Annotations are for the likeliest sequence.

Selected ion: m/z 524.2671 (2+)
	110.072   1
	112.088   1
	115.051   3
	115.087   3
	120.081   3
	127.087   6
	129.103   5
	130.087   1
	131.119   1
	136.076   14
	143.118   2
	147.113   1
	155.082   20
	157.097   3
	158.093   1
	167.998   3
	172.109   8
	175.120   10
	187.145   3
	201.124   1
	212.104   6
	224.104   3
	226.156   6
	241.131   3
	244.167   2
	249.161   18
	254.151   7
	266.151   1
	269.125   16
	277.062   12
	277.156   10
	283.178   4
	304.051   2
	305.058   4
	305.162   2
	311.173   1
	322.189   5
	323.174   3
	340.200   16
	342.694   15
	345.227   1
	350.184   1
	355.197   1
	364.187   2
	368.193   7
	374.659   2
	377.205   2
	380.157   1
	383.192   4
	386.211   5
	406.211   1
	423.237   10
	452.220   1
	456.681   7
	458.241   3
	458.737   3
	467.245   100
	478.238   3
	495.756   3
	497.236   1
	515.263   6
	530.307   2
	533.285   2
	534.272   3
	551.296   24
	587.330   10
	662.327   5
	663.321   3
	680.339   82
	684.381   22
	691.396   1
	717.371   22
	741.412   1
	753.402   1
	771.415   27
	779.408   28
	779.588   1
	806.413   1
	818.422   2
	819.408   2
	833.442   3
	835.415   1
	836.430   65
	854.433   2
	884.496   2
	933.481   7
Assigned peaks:
175.120: y_1 +R
322.189: y_2 +F
423.237: y_3 +T
551.296: y_4 +Q
680.339: y_5 +E
779.408: y_6 +V
836.430: y_7 +G
933.481: y_8 +P
467.245: y_8^2
495.756: y_9^2 +G
115.051: b_2 +GG
212.104: b_3 +P
269.125: b_4 +G
368.193: b_5 +V
497.236: b_6 +E
158.093: y_1-17
305.162: y_2-17
406.211: y_3-17
533.285: y_4-18
534.272: y_4-17
662.327: y_5-18
818.422: y_7-18
819.408: y_7-17
458.241: y_8-18^2
458.737: y_8-17^2
350.184: b_5-18
241.131: a_4
340.200: a_5
515.263: p-18^2
127.087: internal-GP-28
129.103: internal-GV-28
155.082: internal-GP
157.097: internal-GV
254.151: internal-PGV
311.173: internal-GPGV
383.192: internal-PGVE
112.088: Imm-R-17
120.081: Imm-F
Likeliest peptide: GGPGVEQTFR, 0.99
Monoisotopic mass: 1046.5145 Da; Cleavages seen: 9 of 9; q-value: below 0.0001; Protein match: Uncharacterized protein (C3Y92_08905, A0A4P6HJQ1); Protein positions: 86-95
Probable co-eluting peptide: YLSPGGQGIR [z=2] - b_2 277.156, y_3 345.227, b_3 364.187, y_5 530.307, y_6 587.330, y_7 684.381, y_8 771.415, y_9 884.496

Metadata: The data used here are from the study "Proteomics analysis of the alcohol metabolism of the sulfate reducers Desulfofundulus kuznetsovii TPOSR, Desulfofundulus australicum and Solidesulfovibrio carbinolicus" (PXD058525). Sample conditions: material: cells; genotype: wild type; treatment: electron donor: methanol; dose: 20 mM; medium: sulfate basal medium with cobalt and vitamin B12; time: mid-exponential phase. The proteins had been digested by trypsin. Acquisition details: instrument Orbitrap Exploris 480, fragmentation HCD.